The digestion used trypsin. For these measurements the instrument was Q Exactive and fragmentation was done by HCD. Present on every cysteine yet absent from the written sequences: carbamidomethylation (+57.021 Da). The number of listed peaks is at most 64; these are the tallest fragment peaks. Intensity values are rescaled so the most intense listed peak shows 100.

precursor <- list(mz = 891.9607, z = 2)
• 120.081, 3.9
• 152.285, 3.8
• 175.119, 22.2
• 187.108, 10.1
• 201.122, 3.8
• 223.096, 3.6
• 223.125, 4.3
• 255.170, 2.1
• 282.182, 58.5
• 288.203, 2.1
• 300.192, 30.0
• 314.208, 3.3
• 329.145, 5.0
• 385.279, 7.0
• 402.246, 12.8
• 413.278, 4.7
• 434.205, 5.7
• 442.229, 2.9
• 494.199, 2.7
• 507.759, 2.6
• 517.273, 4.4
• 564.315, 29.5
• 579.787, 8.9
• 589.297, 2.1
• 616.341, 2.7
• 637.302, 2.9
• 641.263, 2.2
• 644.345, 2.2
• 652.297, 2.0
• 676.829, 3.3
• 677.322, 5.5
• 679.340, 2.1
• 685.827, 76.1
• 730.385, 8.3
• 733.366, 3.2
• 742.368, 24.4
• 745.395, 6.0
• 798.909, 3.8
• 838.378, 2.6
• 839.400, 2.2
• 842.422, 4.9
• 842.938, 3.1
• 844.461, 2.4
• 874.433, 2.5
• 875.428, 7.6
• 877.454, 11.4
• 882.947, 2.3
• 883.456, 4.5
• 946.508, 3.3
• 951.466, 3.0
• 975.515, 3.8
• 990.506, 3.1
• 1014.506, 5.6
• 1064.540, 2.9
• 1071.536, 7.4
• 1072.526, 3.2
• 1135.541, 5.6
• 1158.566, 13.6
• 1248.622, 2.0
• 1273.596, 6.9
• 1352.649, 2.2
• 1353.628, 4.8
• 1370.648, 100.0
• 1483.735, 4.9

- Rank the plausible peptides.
  VSILPDSGHFNVDNIR [99%]

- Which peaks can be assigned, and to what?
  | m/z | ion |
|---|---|
| 175.119 | y1 |
| 288.203 | y2 |
| 402.246 | y3 |
| 517.273 | y4 |
| 616.341 | y5 |
| 730.385 | y6 |
| 877.454 | y7 |
| 1014.506 | y8 |
| 507.759 | y8++ |
| 1071.536 | y9 |
| 1158.566 | y10 |
| 579.787 | y10++ |
| 1273.596 | y11 |
| 637.302 | y11++ |
| 1370.648 | y12 |
| 685.827 | y12++ |
| 1483.735 | y13 |
| 742.368 | y13++ |
| 798.909 | y14++ |
| 842.422 | y15++ |
| 187.108 | b2 |
| 300.192 | b3 |
| 413.278 | b4 |
| 1353.628 | y12-NH3 |
| 733.366 | y13-H2O++ |
| 282.182 | b3-H2O |
| 385.279 | a4 |
| 883.456 | prec-NH3++ |
| 201.122 | internal SI |
| 314.208 | internal SIL |
| 329.145 | internal NVD |
| 442.229 | internal VDNI |
| 494.199 | internal PDSGH |
| 120.081 | imm(F) |

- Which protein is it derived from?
  T-complex protein 1 subunit theta (CCT8, Q6EE31, Gallus gallus), residues 188 to 203.

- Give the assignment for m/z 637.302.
  The ion observed at m/z 637.302 is y11++. It represents the last 11 residues (DSGHFNVDNIR), charge 2+.

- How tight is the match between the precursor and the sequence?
  We calculate m/z 891.9603, so the error is +0.4 ppm.